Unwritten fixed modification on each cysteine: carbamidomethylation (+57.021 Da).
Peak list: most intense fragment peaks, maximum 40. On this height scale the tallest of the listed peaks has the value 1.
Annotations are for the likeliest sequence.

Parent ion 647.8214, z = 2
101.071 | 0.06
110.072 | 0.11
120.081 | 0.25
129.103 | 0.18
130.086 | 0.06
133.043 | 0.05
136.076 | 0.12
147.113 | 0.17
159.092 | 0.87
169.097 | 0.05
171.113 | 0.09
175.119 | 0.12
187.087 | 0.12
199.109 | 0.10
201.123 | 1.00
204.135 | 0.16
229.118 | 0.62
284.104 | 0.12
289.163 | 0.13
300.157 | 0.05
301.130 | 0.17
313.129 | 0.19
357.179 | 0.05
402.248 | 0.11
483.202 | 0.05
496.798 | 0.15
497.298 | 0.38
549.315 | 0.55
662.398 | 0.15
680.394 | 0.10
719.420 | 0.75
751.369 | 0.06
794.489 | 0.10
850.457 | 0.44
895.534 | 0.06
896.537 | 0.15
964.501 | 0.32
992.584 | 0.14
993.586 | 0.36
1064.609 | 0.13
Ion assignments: y1+ +R (175.119); y2+ +N (289.163); y3+ +L (402.248); y4+ +F (549.315); y5+ +I (662.398); y6+ +G (719.420); y7+ +M (850.457); y8+ +N (964.501); b3-H2O+ (313.129); int(GI) (171.113); int(WN) (301.130); imm F (120.081); imm W (159.092)
Possible peptides:
* GSWNMGIFLNR (almost certain)
Modified residues: none | Calculated mass: 1293.6288 Da | Matched intensity: 47% | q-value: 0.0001 | Organism: Macaca mulatta | Measured neutral mass: 1293.628 Da

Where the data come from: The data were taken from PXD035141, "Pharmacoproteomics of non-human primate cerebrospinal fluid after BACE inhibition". This sample is of Macaca mulatta origin. Recorded for this sample: material: cerebrospinal fluid. The digestion used trypsin. Acquisition: HCD on Q Exactive.